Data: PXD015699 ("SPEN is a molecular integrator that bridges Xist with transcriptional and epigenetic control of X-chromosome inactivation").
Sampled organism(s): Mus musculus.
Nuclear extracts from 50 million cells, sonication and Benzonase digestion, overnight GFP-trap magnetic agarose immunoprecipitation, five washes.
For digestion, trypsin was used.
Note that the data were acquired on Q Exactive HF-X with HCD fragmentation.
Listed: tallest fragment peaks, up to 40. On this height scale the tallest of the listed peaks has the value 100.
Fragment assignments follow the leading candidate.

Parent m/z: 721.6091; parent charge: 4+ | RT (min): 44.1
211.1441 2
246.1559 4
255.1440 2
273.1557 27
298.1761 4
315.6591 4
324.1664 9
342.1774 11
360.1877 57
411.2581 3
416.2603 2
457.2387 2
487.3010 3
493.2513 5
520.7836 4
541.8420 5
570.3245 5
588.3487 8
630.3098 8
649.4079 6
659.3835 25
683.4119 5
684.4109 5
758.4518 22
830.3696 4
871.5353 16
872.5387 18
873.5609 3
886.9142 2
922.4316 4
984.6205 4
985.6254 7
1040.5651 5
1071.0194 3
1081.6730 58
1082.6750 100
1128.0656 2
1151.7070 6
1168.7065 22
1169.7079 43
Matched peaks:
ion	m/z
y4	493.2513
y5	630.3098
y5++	315.6591
y9	1040.5651
y9++	520.7836
b14++	830.3696
b15++	886.9142
b16++	922.4316
b19++	1071.0194
Proposed peptide: NTSRQESFEAEKDHIAPSLLHNGFR (confidence 90%)
PTMs: none
Share of listed intensity explained: 8%
Backbone bonds with an ion: 6 of 24
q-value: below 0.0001
Order not fixed by the main ion series: N1-H14, P17-L19, N22-R25
Likely interfering peptide: SGKSPILVATAVAAR (2+, m/z 720.93): y2 246.1559, b3 273.1557, b4 360.1877, y4 416.2603, b5 457.2387, y5 487.3010, b6 570.3245, y6 588.3487, y7 659.3835, b7 683.4119, y8 758.4518, y9 871.5353, y10 984.6205, y11 1081.6730, y12 1168.7065